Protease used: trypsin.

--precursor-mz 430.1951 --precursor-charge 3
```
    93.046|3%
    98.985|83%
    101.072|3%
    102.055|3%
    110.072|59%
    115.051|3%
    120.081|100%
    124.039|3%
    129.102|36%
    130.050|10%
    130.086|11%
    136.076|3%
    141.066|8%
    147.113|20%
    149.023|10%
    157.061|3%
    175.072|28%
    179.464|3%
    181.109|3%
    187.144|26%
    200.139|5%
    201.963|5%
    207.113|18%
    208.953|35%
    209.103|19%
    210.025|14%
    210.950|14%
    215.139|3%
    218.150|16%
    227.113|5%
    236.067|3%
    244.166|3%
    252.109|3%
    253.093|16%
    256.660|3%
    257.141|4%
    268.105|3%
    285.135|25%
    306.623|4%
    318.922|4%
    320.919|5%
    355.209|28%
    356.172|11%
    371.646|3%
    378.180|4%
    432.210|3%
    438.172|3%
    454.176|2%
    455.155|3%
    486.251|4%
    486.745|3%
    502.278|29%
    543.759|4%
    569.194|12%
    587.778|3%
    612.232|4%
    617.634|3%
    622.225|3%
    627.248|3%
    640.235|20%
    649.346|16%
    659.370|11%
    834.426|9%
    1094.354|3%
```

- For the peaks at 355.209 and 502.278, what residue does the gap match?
  Peak-to-peak difference 147.069; matches phenylalanine (F), residue mass 147.068.

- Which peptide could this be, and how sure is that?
  1) DSDHNAFFHAK	very high

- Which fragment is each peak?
  120.08	immonium F
110.07	immonium H
129.10	y_1-H2O+
502.28	y_4+
175.07	a_2+
355.21	y_3+
285.14	int. FH
147.11	y_1+
640.24	b_6+
209.10	int. HA
649.35	y_5+
253.09	int. DH
218.15	y_2+
569.19	b_5+
130.09	y_1-NH3+
356.17	int. FHA
834.43	y_7+
200.14	y_2-H2O+
543.76	y_9++
257.14	int. FH-CO
486.25	y_8++
455.16	b_4+
252.11	int. HN
622.23	b_6-H2O+
181.11	int. HA-CO
438.17	int. DHNA

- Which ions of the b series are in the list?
  b4, b5 and b6.

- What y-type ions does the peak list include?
  y1, y2, y3, y4, y5, y7, y8 and y9.